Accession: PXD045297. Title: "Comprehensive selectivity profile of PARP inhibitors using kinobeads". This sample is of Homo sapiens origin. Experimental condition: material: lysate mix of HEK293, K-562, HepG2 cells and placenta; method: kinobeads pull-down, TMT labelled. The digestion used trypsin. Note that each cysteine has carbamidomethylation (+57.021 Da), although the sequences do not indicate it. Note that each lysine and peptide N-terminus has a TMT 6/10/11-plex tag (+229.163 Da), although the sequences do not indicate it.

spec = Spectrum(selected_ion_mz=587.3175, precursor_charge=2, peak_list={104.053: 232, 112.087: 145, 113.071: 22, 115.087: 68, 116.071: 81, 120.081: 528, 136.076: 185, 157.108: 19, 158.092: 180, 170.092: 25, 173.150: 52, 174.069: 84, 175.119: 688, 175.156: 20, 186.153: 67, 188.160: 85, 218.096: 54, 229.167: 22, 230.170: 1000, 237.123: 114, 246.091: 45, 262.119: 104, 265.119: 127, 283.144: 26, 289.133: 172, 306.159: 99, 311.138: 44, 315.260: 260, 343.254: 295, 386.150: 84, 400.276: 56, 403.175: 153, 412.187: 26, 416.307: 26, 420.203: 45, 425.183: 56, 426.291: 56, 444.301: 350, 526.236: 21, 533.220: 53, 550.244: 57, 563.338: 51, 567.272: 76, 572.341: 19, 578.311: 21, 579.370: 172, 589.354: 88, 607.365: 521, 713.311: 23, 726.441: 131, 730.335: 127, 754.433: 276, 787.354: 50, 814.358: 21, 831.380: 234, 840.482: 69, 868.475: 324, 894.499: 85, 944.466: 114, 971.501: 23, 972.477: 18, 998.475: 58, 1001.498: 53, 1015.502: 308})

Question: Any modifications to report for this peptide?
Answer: No, nothing to report.

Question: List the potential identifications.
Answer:
1. LTYFNMR	0.99

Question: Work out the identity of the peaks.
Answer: 104.053 -> imm(M), 112.087 -> imm(R-NH3), 120.081 -> imm(F), 136.076 -> imm(Y), 157.108 -> y1-H2O, 158.092 -> y1-NH3, 175.119 -> y1, 218.096 -> int NM-CO, 230.170 -> cleaved tag, 237.123 -> int TY-CO, 246.091 -> int NM, 262.119 -> int FN, 265.119 -> int TY, 283.144 -> int YF-CO, 289.133 -> y2-NH3, 306.159 -> y2, 311.138 -> int YF, 315.260 -> a1, 343.254 -> b1, 403.175 -> y3-NH3, 412.187 -> int TYF, 416.307 -> a2, 420.203 -> y3, 425.183 -> int YFN, 426.291 -> b2-H2O, 444.301 -> b2, 550.244 -> y4-NH3, 567.272 -> y4, 578.311 -> precursor-H2O²⁺, 579.370 -> a3, 589.354 -> b3-H2O, 607.365 -> b3, 713.311 -> y5-NH3, 726.441 -> a4, 730.335 -> y5, 754.433 -> b4, 814.358 -> y6-NH3, 831.380 -> y6, 840.482 -> a5, 868.475 -> b5

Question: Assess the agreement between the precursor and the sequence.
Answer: m/z calculated: 587.3180. Resulting error: -0.9 ppm.

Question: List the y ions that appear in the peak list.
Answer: y1, y2, y3, y4, y5 and y6.